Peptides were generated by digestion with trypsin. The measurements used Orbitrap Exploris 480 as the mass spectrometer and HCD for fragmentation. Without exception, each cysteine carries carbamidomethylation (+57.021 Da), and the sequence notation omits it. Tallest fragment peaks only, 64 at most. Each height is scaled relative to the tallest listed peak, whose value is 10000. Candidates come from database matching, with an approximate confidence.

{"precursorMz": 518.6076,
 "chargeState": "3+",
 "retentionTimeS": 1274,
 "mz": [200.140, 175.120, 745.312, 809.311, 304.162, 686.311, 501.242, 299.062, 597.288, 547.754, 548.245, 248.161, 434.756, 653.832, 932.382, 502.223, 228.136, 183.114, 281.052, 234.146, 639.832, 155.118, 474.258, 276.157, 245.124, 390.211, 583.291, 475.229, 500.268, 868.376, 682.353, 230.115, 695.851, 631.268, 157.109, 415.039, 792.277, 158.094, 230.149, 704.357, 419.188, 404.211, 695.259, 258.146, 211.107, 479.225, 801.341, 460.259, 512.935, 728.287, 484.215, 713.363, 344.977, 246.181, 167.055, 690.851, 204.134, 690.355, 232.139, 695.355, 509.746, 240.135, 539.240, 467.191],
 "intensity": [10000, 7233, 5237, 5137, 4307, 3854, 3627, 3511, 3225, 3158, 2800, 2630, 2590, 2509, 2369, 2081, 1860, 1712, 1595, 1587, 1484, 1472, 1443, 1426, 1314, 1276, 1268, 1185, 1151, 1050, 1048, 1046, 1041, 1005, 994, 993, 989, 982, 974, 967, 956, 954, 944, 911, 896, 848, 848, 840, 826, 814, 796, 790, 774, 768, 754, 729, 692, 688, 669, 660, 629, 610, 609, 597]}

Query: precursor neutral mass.
(m/z − 1.00728) × 3 = 1552.801 Da.

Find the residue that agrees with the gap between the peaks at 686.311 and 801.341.
The spacing comes out at 115.030. That corresponds to aspartate (D), residue mass 115.027.

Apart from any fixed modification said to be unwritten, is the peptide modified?
No modifications to list.

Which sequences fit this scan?
RPETSDDRHVLTK
Reliability: 0.99

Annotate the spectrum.
230.149  y2-H2O
248.161  y2
434.756  y7++
479.225  b8++
512.935  precursor-NH3+++
539.240  b9-NH3++
547.754  b9++
597.288  b10++
653.832  b11++
686.311  b6
690.355  y12-H2O++
690.851  y12-NH3++
695.355  b12-H2O++
695.851  b12-H2O++ iso1
704.357  b12++
801.341  b7

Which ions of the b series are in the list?
b6, b7, b8, b9, b10, b11 and b12.